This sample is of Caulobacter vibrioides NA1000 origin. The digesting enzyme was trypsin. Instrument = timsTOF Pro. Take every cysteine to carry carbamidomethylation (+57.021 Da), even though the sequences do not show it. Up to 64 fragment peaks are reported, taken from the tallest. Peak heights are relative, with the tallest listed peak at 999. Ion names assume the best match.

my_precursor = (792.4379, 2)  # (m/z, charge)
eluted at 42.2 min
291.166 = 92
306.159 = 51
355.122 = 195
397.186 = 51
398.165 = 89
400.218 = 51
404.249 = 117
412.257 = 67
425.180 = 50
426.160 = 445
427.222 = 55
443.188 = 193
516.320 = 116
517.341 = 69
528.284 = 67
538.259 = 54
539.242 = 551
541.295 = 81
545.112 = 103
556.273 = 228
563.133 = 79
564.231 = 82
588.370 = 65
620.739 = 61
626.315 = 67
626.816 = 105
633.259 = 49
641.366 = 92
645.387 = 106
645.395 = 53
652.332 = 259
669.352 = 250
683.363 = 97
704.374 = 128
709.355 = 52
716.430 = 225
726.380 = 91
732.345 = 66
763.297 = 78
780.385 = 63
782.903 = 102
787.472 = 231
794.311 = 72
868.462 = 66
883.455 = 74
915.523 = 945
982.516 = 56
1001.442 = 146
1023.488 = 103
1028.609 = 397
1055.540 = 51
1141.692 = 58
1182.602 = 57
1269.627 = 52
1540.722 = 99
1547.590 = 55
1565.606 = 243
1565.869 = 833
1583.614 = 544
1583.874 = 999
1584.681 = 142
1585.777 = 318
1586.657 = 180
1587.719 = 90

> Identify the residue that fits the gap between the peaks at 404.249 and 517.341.
Subtraction gives 113.092, which matches the residue mass of leucine or isoleucine (L/I) (113.084).

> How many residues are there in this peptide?
Length: 18 residues.

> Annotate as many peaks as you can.
y3+ (291.166), y4+ (404.249), y5+ (517.341), y6+ (588.370), y7+ (645.395), y8+ (716.430), y9+ (787.472), y11+ (915.523), y12+ (1028.609), y13+ (1141.692), b5+ (443.188), b6+ (556.273), b7+ (669.352), b8+ (726.380), b10+ (868.462), b4-NH3+ (355.122), b5-H2O+ (425.180), b5-NH3+ (426.160), b6-H2O+ (538.259), b6-NH3+ (539.242), b7-NH3+ (652.332), b8-NH3+ (709.355), b9-NH3+ (780.385), a7+ (641.366), p+ (1583.874)

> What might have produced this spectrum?
QEGGALIGAAAGALLGSK (secure, 99%)

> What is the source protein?
17 kDa surface antigen (CCNA_00359, A0A0H3C5P3), residues 49 to 66.

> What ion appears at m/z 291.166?
m/z 291.166, ion y3+, the last 3 residues (GSK), charge 1+.

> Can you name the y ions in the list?
y3, y4, y5, y6, y7, y8, y9, y11, y12 and y13.

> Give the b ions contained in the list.
b5, b6, b7, b8 and b10.